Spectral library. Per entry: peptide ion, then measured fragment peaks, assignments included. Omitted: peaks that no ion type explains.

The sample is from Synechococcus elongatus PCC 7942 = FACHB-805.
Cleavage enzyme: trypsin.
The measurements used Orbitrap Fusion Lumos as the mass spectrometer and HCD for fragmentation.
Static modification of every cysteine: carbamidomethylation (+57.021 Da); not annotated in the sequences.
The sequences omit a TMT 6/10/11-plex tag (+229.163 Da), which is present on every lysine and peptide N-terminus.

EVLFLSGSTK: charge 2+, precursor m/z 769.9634
230.17 999 tag ion
331.22 131 a1+
359.21 413 b1+
376.28 222 y1+
430.29 144 a2+
458.28 423 b2+
571.37 430 b3+
621.38 119 y4+
690.43 140 a4+
708.41 327 y5+
718.43 293 b4+
821.49 231 y6+
831.52 193 b5+
968.56 218 y7+
1081.64 171 y8+
How sure: high